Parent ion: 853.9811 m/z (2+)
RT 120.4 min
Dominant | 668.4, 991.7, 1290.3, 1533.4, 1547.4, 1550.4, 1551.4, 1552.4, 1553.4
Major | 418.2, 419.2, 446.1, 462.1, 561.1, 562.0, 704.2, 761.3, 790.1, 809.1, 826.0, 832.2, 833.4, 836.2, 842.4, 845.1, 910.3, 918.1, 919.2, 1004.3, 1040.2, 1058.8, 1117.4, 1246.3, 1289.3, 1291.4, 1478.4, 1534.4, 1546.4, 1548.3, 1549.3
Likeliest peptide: [+304.2071]-LGSQVTIIETADR (confidence 90%)
Modified residues: a TMTpro tag on the N-terminus
Elemental formula: C67[13C]7H128N18[15N]2O25
Calculated mass: 1705.9535 Da
Precursor mass error: -3.4 ppm
Explained intensity: 7%
Bond coverage: 3 of 12
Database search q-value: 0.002
Fragment assignments: 462.1 (y4), 704.2 (y6), 418.2 (b1), 845.1 (precursor-H2O++)

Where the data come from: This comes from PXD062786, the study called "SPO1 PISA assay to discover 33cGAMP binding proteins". Species: Bacillus phage SPO1. Recorded for this sample: material: phage-infected cell lysate; extract: soluble protein after heat treatment (PISA); multiplexed conditions: buffer control, 3′3′-cGAMP 200 µM, 3′3′-cGG 200 µM; heat gradient 48–58 °C. Digestion was done with trypsin. Spectra were acquired by CID fragmentation; the instrument was Orbitrap Eclipse. Fragments were measured at unit resolution, so match them within 0.5 m/z.